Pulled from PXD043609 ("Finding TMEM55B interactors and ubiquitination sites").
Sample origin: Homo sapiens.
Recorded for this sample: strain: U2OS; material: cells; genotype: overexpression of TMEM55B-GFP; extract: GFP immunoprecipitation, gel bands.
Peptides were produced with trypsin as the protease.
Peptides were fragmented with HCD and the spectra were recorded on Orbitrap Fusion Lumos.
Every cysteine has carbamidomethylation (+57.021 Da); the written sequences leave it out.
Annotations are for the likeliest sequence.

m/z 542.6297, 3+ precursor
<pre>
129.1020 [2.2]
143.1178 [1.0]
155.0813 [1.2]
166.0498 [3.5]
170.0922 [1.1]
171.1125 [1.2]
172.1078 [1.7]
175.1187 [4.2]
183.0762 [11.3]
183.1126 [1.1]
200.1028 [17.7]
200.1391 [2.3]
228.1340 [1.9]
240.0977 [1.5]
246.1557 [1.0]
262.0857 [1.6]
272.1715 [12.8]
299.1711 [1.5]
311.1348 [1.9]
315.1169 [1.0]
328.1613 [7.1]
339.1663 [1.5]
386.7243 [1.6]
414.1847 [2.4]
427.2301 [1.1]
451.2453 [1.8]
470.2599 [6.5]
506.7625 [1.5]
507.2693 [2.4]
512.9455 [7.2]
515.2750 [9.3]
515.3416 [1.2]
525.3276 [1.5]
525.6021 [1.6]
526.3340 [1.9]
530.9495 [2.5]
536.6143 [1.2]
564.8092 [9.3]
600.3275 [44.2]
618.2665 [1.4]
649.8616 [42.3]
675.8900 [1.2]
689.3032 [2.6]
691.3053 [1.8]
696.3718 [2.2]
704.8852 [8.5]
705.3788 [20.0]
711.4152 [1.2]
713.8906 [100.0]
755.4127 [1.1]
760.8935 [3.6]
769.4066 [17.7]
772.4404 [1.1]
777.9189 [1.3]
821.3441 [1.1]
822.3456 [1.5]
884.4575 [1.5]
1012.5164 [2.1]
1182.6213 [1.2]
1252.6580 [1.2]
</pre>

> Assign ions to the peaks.
143.1178 int. VA-CO | 171.1125 int. VA | 172.1078 a2 | 175.1187 y1 | 183.0762 b2-NH3 | 200.1028 b2 | 200.1391 int. QV-CO | 228.1340 int. QV | 299.1711 int. QVA | 311.1348 b3-NH3 | 328.1613 b3 | 386.7243 y6^2 | 427.2301 b4 | 451.2453 y7^2 | 506.7625 y8-NH3^2 | 515.2750 y8^2 | 515.3416 y4 | 564.8092 y9^2 | 600.3275 y10^2 | 649.8616 y11^2 | 704.8852 y12-H2O^2 | 705.3788 y12-NH3^2 | 713.8906 y12^2 | 755.4127 y6-NH3 | 769.4066 y13-NH3^2 | 772.4404 y6 | 777.9189 y13^2 | 884.4575 y7-NH3 | 1012.5164 y8-NH3 | 1182.6213 y10-NH3

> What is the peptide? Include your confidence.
{"AQQVAVQEQEIARR": "high"}

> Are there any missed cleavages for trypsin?
1 missed, following R13.

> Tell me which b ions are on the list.
b2, b3 and b4.

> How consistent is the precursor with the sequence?
The calculated m/z is 542.6288, so the error is +1.7 ppm.